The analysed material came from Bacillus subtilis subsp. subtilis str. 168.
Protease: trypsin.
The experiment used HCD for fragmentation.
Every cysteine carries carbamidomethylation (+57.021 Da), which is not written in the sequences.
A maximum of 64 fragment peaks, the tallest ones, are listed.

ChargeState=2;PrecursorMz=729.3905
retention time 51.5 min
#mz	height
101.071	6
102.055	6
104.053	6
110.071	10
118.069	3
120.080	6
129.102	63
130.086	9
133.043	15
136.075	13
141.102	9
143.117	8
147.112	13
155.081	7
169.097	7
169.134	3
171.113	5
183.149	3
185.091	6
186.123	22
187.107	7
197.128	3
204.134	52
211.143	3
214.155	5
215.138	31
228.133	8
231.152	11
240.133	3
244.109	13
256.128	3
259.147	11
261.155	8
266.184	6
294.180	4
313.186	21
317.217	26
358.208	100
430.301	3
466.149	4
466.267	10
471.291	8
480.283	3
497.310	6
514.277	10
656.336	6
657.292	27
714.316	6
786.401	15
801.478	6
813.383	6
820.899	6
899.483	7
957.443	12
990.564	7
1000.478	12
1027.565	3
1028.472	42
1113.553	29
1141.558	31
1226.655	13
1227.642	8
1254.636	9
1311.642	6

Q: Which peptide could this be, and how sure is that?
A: ARNEADGVSGAIIGK, secure, 99%

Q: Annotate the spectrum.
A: y1-H2O (129.102); y2 (204.134); b11 (1028.472); b12 (1141.558); b6 (657.292); y3 (317.217); y2-H2O (186.123); y1 (147.112); a11 (1000.478); b10 (957.443); b13 (1254.636); y1-NH3 (130.086); y2-NH3 (187.107); y10-NH3 (899.483); b7 (714.316); E immonium (102.055); b8 (813.383); b14(2+) (656.336); y9 (801.478); y4 (430.301)

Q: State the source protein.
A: 1-(5-phosphoribosyl)-5-[(5-phosphoribosylamino)methylideneamino] imidazole-4-carboxamide isomerase (hisA, O35006), residues 212 to 226.

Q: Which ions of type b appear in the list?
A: b6, b7, b8, b10, b11, b12, b13 and b14.

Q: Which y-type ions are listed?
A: y1, y2, y3, y4 and y9.

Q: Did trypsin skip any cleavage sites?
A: Cleavage was missed after R2, for a total of 1.